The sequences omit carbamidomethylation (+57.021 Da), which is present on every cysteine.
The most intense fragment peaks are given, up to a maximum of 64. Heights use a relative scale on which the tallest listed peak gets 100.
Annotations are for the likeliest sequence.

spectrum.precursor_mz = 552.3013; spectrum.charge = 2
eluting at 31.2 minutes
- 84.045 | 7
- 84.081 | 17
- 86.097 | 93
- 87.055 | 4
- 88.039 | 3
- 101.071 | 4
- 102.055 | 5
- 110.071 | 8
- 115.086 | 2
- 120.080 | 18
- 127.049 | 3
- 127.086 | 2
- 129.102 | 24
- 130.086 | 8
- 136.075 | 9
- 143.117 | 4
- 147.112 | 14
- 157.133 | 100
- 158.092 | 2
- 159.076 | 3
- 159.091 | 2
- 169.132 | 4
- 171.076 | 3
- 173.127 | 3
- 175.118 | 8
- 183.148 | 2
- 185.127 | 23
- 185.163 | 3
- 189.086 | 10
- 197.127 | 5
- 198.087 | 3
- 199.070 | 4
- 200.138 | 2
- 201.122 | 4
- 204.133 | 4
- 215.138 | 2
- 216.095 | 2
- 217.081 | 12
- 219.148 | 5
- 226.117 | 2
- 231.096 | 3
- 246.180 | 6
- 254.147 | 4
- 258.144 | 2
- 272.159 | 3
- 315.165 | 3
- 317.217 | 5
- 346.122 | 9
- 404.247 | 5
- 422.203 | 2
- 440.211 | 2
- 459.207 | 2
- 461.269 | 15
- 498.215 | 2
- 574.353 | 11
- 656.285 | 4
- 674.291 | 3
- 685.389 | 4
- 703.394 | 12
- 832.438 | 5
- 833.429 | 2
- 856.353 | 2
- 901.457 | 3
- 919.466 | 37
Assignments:
y1 +K: 147.11
y2 +V: 246.18
y3 +A: 317.22
y4 +S: 404.25
y5 +G: 461.27
y6 +L: 574.35
y7 +E: 703.39
y8 +E: 832.44
y9 +S: 919.47
b2 +AI: 185.13
b3 +S: 272.16
y1-H2O: 129.10
y1-NH3: 130.09
y7-H2O: 685.39
y9-H2O: 901.46
b3-H2O: 254.15
a2: 157.13
SA internal: 159.08
IS-CO internal: 173.13
SE-CO internal: 189.09
GSA-H2O internal: 198.09
SE-H2O internal: 199.07
IS internal: 201.12
GSA internal: 216.10
SE internal: 217.08
LGS internal: 258.14
GSAV internal: 315.17
SEE internal: 346.12
ISEE internal: 459.21
immonium E-H2O: 84.05
immonium K-NH3: 84.08
immonium L/I: 86.10
immonium E: 102.06
Assignment: AISEELGSAVK 99%
Chemical formula: C47H82N12O18
Error: +0.9 ppm
Share of listed intensity explained: 79%
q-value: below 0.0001
From protein: Dihydrolipoamide acetyltransferase component of pyruvate dehydrogenase complex (DHLTA_1, B7FP61)
Taxon: Phaeodactylum tricornutum
Neutral mass: 1102.588 Da

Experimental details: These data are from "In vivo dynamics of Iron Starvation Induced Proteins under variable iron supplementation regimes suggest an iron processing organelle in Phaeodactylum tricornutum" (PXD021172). The sample under study is from Phaeodactylum tricornutum. Recorded for this sample: material: cells. Peptides were produced with trypsin as the protease. The peptides were measured on Q Exactive Plus.